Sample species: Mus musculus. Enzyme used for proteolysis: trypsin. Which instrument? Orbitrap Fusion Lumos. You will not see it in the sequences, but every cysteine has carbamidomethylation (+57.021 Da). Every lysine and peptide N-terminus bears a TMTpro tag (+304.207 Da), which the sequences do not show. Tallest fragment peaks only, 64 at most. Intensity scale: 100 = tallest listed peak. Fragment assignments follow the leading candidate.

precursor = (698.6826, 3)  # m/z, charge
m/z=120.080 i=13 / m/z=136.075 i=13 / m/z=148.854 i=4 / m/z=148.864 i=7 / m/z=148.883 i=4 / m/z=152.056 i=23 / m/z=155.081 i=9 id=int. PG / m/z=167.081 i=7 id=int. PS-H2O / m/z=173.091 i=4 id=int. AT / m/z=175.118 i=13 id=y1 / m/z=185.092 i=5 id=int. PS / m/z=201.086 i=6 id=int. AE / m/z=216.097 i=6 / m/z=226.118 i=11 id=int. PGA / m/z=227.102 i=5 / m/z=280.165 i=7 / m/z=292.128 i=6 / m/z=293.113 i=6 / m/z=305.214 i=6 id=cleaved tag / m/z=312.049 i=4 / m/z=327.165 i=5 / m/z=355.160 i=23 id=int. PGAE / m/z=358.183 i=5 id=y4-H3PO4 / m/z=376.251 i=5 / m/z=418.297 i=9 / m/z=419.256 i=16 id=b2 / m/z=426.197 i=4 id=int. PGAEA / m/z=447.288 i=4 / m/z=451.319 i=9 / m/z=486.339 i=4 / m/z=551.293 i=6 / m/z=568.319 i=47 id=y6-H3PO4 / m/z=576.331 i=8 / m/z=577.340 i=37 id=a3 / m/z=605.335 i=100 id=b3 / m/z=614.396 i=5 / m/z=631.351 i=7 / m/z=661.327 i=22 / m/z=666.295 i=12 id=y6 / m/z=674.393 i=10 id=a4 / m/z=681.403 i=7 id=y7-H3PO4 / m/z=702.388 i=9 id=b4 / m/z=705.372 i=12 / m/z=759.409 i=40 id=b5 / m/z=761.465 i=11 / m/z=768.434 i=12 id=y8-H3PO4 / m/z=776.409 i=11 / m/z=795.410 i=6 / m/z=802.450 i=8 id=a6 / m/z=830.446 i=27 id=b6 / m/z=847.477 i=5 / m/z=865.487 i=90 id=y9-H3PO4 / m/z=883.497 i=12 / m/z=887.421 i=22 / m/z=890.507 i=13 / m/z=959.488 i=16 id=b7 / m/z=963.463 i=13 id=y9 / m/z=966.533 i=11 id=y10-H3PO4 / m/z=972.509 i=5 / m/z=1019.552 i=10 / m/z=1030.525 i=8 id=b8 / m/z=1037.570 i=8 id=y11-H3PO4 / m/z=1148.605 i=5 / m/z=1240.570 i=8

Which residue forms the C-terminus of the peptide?
Arginine (R).

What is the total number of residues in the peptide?
It has 18 residues.

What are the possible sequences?
GGWPGAEATPSLPLGGS(ph)R - 99%

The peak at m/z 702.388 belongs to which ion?
m/z 702.388 corresponds to b4, i.e. the first 4 residues (GGWP), charge 1+.